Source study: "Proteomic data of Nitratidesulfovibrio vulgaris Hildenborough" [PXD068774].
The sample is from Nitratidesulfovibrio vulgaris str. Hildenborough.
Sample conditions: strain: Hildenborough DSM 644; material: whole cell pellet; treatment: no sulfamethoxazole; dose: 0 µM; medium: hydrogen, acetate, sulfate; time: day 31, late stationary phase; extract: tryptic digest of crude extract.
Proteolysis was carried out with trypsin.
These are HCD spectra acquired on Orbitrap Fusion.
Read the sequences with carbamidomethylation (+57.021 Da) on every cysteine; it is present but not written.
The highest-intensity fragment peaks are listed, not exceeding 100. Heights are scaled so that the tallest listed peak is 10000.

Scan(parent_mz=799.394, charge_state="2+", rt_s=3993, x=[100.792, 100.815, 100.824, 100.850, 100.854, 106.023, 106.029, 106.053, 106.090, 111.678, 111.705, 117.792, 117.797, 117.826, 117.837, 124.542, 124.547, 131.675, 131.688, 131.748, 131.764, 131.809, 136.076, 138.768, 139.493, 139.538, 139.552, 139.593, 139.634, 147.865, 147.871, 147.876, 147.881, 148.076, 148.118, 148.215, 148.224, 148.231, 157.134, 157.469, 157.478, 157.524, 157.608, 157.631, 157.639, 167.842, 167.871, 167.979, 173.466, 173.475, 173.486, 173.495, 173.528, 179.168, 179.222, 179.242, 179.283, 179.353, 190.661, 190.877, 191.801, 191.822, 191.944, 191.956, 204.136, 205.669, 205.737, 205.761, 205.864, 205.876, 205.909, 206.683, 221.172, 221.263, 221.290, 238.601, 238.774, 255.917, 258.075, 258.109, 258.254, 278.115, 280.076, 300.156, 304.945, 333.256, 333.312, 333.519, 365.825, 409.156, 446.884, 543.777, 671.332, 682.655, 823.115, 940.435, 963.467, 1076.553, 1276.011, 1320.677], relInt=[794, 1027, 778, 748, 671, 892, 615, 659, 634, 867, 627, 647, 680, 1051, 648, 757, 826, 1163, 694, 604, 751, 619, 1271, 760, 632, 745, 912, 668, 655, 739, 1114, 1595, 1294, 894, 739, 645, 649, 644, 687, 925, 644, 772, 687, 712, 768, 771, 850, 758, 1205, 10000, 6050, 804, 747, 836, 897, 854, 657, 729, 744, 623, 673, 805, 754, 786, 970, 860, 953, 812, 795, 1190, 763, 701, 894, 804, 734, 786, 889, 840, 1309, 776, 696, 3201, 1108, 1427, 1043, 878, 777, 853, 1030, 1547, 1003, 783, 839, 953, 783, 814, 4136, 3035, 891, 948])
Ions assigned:
136.076: imm. Y
278.115: b2
409.156: b3
963.467: y9
1076.553: y10
1320.677: y12
Putative IDs:
1. YNMLIGESTAEEIK - 90%
Modifications: none
Molecular formula: C69H112N16O25S
Intensity explained: 13%
Bond coverage: 4 of 13
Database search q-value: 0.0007
Species: Nitratidesulfovibrio vulgaris